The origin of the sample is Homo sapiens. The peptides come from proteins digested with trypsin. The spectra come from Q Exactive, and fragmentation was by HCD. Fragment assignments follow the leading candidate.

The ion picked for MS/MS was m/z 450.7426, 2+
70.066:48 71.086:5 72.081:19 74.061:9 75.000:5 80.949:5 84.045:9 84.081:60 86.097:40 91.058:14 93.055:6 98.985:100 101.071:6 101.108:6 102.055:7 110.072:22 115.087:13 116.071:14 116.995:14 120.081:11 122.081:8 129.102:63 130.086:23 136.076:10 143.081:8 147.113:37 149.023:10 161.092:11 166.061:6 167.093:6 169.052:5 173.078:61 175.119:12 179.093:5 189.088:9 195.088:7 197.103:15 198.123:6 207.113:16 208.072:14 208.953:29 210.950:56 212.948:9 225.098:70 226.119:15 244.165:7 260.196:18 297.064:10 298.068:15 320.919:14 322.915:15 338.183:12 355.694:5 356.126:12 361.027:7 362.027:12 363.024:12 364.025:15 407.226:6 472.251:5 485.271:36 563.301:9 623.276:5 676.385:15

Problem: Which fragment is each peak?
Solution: y(1) +K (147.113) | y(2) +L (260.196) | y(5) +SSE (563.301) | y(6) +L (676.385) | y(7)++ +H (407.226) | b(2) +SH (225.098) | b(3) +L (338.183) | y(1)-H2O (129.102) | y(1)-NH3 (130.086) | b(6)-H2O (623.276) | a(2) (197.103) | imm E-H2O (84.045) | imm K-NH3 (84.081) | imm L/I (86.097) | imm K (101.108) | imm E (102.055) | imm H (110.072)

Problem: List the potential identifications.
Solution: {"SHLSSELK": "almost certain, 98%"}